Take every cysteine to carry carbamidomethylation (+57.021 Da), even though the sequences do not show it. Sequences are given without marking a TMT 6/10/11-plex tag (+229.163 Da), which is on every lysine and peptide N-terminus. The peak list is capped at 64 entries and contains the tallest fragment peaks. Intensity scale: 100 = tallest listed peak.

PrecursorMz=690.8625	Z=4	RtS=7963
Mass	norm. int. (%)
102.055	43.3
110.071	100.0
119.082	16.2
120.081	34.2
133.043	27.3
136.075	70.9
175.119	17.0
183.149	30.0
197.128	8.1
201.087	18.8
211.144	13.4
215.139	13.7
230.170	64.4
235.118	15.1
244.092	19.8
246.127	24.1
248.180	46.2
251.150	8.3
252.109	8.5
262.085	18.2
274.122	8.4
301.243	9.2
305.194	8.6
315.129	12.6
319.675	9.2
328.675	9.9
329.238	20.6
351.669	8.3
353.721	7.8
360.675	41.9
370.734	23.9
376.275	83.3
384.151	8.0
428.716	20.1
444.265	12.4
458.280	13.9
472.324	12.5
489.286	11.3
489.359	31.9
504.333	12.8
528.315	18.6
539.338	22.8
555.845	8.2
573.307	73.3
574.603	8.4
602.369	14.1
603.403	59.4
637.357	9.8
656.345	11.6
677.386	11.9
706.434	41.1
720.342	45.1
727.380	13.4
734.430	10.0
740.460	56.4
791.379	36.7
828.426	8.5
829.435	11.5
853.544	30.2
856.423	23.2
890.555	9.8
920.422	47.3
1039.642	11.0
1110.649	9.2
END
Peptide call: VEDM[Oxidation]AELTCLNEASVLHNLK 0.99
Chemical formula: C112[13C]8H200N28[15N]2O39S2
Bond coverage: 14 of 19
Peak identities:
mz,ion
376.28,y1
489.36,y2
603.40,y3
740.46,y4
370.73,y4++
853.54,y5
1039.64,y7
555.85,y8++
677.39,y10++
329.24,b1
458.28,b2
573.31,b3
720.34,b4
791.38,b5
920.42,b6
656.35,b4-CH4SO
727.38,b5-CH4SO
856.42,b6-CH4SO
301.24,a1
197.13,int(LT-H2O)
201.09,int(AE)
215.14,int(LT)
244.09,int(NE)
246.13,int(CL-CO)
251.15,int(LH)
252.11,int(HN)
262.09,int(TC)
274.12,int(CL)
315.13,int(NEA)
102.06,E immonium
110.07,H immonium
133.04,C(cam) immonium
230.17,intact tag

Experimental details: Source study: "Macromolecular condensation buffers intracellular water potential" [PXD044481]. Source organism: Mus musculus. Enzymatic digestion was performed using trypsin. Acquisition: HCD on Q Exactive.